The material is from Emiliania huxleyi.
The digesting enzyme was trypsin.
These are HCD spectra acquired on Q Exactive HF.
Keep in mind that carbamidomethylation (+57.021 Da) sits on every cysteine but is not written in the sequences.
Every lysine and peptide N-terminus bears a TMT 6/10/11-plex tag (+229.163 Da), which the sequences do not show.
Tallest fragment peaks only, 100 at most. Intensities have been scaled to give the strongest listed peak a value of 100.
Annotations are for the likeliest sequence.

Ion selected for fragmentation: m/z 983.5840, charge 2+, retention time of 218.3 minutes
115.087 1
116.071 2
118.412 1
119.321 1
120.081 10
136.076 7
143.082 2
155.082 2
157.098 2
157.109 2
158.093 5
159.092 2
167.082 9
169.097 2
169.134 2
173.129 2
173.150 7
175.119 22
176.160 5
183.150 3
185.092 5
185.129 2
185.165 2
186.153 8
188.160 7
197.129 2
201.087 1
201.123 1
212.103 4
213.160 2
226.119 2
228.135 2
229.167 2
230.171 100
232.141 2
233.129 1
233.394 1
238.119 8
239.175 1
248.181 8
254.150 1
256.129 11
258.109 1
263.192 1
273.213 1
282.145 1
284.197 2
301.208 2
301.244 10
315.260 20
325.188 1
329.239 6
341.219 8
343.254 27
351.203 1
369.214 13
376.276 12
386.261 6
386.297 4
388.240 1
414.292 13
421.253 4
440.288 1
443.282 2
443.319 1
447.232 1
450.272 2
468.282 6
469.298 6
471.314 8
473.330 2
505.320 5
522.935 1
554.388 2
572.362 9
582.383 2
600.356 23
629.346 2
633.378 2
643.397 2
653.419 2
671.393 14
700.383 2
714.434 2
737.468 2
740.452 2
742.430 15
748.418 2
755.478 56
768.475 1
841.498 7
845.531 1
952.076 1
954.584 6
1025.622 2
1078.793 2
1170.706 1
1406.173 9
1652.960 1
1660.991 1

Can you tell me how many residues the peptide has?
Length: 18 residues.

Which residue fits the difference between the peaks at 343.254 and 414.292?
The match is alanine (A): gap 71.038, residue mass 71.037.

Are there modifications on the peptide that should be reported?
No modification to report.

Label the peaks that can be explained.
175.119 y(1)+ +R | 755.478 y(7)+ | 343.254 b(1)+ +L | 414.292 b(2)+ +A | 471.314 b(3)+ +G | 600.356 b(4)+ +E | 671.393 b(5)+ +A | 742.430 b(6)+ +A | 841.498 b(7)+ +V | 954.584 b(8)+ +L | 1025.622 b(9)+ +A | 157.109 y(1)-H2O+ | 158.093 y(1)-NH3+ | 737.468 y(7)-H2O+ | 315.260 a(1)+ | 386.297 a(2)+ | 443.319 a(3)+ | 572.362 a(4)+ | 643.397 a(5)+ | 714.434 a(6)+ | 238.119 internal PSA-H2O | 256.129 internal PSA | 258.109 internal AGE | 284.197 internal AVL | 369.214 internal PSAL | 468.282 internal PSALV | 230.171 whole tag

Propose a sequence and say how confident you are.
LAGEAAVLAADPSALVLR
Chance of being right: 0.99
Alternative assignments: none

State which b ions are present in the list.
b1, b2, b3, b4, b5, b6, b7, b8 and b9.

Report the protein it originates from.
RmlD-like substrate binding domain-containing protein (EHUX00137_LOCUS43050, A0A7S3TTI3), residues 371 to 388 (not unique: other genes encoding it, 2).

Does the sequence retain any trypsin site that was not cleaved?
None were missed.

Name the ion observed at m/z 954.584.
m/z 954.584 represents b(8)+, namely the first 8 residues (LAGEAAVL), charge 1+.